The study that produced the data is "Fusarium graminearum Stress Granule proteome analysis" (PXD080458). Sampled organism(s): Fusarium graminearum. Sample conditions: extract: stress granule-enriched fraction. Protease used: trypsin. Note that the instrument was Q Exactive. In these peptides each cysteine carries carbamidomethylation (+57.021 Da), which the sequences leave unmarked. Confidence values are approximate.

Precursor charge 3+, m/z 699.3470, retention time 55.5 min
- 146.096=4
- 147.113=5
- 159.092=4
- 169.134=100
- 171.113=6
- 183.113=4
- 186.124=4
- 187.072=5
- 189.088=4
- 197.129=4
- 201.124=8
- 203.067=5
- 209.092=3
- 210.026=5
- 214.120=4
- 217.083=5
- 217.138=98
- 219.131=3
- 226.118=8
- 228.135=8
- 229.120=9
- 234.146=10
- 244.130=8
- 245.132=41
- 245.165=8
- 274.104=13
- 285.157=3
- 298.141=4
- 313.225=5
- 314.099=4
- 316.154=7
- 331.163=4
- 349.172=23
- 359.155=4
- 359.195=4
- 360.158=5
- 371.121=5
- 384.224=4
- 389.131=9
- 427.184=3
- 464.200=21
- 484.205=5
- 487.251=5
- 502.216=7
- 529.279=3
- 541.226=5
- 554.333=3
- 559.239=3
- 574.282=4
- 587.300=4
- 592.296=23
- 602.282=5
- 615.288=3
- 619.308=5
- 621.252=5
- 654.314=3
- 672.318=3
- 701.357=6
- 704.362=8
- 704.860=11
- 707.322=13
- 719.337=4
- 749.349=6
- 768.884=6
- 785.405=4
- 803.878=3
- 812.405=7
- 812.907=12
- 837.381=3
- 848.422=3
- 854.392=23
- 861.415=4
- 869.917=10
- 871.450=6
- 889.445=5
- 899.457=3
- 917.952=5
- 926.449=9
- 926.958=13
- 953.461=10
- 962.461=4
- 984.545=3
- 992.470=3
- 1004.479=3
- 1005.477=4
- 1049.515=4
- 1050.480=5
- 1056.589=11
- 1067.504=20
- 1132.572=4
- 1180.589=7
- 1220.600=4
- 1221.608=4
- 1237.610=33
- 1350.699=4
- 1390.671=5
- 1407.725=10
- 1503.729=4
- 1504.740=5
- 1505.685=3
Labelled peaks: a2 217.138, b2 245.132, y11 1237.610, y3 349.172, y5 592.296, y7 854.392, y4 464.200, y9 1067.504, y6 707.322, y17(2+) M+1 926.958, internal SEG 274.104, y15(2+) M+1 812.907, y13(2+) M+1 704.860, y2 234.146, y16(2+) 869.917, y13 1407.725, y8 953.461, internal DSEG 389.131, internal LD 229.120, y17(2+) 926.449, internal LN 228.135, internal LD-CO 201.124, internal DK 244.130, y13(2+) 704.362, y15(2+) 812.405, internal LDS 316.154, y10 1180.589, internal GL 171.113, y14(2+) 768.884, internal SE 217.083, internal KN(deam)DK 487.251, y9-NH3 1050.480, internal MLD 360.158, internal DS 203.067, y11(2+) 619.308, b14 1504.740, internal EG 187.072, internal NV-CO 186.124, internal DKN(deam) 359.155, internal GLNV 384.224, internal LDS-H2O 298.141, y5-H2O 574.282, internal SE-CO 189.088, y3-H2O 331.163, y12 1350.699, internal NV 214.120, internal GLN 285.157
ID: LMLDSEGLGLNVFDKN(deam)DKS (confidence 99%)
Molecular formula: C90H146N22O33S
Calculated mass: 2095.0143 Da
Mass error: +2.3 ppm
Bonds covered: 16 of 18
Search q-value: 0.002
Organism: Gibberella zeae
Precursor neutral mass: 2095.019 Da